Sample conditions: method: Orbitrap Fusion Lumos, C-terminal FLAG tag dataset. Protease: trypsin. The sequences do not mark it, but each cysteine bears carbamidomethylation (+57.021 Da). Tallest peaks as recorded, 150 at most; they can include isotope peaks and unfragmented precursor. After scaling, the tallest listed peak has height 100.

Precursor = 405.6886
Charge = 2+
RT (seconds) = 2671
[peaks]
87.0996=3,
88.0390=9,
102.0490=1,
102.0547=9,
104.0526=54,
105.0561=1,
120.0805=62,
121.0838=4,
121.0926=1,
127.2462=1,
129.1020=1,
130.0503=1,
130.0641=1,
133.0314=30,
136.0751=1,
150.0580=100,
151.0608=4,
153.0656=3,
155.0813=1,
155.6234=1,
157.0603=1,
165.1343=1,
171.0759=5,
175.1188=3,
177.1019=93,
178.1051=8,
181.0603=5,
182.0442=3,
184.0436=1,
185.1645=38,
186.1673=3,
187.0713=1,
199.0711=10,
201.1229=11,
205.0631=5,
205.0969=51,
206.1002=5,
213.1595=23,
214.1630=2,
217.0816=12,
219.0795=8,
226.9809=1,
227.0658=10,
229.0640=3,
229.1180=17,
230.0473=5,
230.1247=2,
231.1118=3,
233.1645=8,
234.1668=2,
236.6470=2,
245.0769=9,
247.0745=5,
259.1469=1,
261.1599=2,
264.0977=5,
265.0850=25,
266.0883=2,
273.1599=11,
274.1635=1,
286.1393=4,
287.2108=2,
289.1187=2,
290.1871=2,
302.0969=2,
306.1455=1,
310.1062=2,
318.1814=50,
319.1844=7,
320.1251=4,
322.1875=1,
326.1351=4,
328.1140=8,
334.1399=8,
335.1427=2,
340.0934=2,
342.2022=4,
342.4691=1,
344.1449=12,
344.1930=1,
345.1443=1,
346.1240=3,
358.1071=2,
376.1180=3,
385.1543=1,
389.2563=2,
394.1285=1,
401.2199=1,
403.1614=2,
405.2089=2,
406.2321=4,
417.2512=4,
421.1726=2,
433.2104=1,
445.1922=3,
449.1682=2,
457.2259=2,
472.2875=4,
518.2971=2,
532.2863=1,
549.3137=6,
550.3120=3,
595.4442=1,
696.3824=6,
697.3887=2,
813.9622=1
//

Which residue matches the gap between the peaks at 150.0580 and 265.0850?
The spacing comes out at 115.0270. That corresponds to aspartate (D), residue mass 115.0269.

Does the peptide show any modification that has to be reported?
No reportable modification.

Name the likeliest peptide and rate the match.
GFIVEDM, 0.98

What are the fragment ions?
y1 = 150.0580 | y2 = 265.0850 | y3 = 394.1285 | b2 = 205.0969 | b3 = 318.1814 | b4 = 417.2512 | y2-H2O = 247.0745 | y3-H2O = 376.1180 | a2 = 177.1019 | a3 = 290.1871 | a4 = 389.2563 | internal IV-CO = 185.1645 | internal VE-CO = 201.1229 | internal IV = 213.1595 | internal ED-CO = 217.0816 | internal ED-H2O = 227.0658 | internal VE = 229.1180 | internal FI-CO = 233.1645 | internal ED = 245.0769 | internal FI = 261.1599 | internal VED-H2O = 326.1351 | internal IVE = 342.2022 | internal VED = 344.1449 | internal IVED = 457.2259 | imm D = 88.0390 | imm E = 102.0547 | imm M = 104.0526 | imm F = 120.0805 | imm M M+1 = 105.0561 | imm F M+1 = 121.0838 | y1 M+1 = 151.0608 | a2 M+1 = 178.1051 | internal IV-CO M+1 = 186.1673 | b2 M+1 = 206.1002 | internal IV M+1 = 214.1630 | internal FI-CO M+1 = 234.1668 | y2 M+1 = 266.0883 | b3 M+1 = 319.1844

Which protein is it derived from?
Large ribosomal subunit protein uL6B (RPL9B, P51401), residues 185 to 191.

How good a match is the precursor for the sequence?
The deviation from the calculated m/z of 405.6887 is -0.4 ppm.

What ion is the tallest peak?
What appears at m/z 150.0580 is y1, namely the last residue (M), charge 1+.